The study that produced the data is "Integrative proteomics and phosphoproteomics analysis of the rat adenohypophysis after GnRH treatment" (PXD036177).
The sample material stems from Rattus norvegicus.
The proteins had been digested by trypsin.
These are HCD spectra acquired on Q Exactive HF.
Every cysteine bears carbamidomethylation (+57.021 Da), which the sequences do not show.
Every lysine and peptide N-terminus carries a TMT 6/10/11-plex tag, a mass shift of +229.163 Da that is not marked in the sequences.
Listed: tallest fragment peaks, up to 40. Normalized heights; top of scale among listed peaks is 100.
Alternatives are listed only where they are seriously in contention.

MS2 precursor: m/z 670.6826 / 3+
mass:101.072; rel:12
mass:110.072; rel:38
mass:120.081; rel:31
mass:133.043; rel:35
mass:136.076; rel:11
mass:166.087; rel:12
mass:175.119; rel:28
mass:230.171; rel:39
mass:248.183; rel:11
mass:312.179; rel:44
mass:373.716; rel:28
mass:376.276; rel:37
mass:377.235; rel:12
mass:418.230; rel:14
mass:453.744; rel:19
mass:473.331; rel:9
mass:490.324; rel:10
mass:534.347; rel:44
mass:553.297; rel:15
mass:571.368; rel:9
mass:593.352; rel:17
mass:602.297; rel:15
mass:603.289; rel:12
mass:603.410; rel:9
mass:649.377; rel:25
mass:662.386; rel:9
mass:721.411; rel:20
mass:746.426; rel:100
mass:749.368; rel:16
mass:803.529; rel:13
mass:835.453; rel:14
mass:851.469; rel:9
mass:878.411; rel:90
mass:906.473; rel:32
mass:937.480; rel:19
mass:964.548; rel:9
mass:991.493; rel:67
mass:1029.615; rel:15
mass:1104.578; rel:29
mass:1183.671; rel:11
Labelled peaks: y1 (376.28); y3 (534.35); y4 (649.38); y5 (746.43); y5++ (373.72); b3 (602.30); b4 (749.37); b5 (878.41); b6 (991.49); b7 (1104.58); imm(Q) (101.07); imm(F) (120.08); imm(C(cam)) (133.04); intact tag (230.17)
Putative IDs:
1. QEDFQ[Deamidated]LLCPDGTK 98%
Formula: C82[13C]8H142N18[15N]2O29S
Monoisotopic mass: 2009.0181 Da
Mass error: +3.9 ppm
Cleavages seen: 9 of 12
Observed mass: 2009.026 Da